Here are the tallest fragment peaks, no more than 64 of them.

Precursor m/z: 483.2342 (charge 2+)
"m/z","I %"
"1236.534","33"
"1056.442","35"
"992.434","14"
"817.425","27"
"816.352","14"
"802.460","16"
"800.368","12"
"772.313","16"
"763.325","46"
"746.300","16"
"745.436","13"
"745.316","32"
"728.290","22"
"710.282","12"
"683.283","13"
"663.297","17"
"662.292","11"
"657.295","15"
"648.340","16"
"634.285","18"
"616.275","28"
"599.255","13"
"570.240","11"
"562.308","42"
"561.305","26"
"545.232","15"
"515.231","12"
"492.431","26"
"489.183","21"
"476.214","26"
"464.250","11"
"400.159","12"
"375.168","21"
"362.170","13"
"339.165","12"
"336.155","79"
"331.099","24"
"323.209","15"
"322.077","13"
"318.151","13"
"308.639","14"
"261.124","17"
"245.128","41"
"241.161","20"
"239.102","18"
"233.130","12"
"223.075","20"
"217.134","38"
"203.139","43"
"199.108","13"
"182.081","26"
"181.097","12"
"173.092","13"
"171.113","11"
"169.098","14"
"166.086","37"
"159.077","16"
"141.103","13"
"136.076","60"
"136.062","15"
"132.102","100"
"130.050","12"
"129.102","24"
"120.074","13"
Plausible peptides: {"TPYNGTEAL": "99%"}
Molecular formula: C42H64N10O16; Precursor error: +3.8 ppm; Explained intensity: 32%; Bonds covered: 6 of 8; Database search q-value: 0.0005; From protein: 3-keto-steroid reductase/17-beta-hydroxysteroid dehydrogenase 7 (HSD17B7, P56937); Location: 260-268; Species: Homo sapiens; Precursor neutral mass: 964.454 Da; Residues the ladder does not order: T1-P2, G5-T6
Ion assignments:
y1	132.102
imm(Y)	136.076
a2	171.113
b2-H2O	181.097
b2	199.108
y2	203.139
b3	362.170
PYN internal	375.168
b4	476.214
b6-H2O	616.275
b6	634.285
b7-H2O	745.316
b7-NH3	746.300
b7	763.325
b8-H2O	816.352

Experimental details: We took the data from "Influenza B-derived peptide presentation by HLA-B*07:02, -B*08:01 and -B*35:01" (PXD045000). The sample is from Homo sapiens. The sample: strain: C1R.B*35:01; material: B-lymphoblastoid cells; genotype: transfected with HLA-B*35:01; treatment: uninfected; extract: HLA class I peptides immunopurified with W6/32 antibody; fraction: pool 2. The experiment did not involve protease digestion of the sample. Mass spectrometer used: Q Exactive.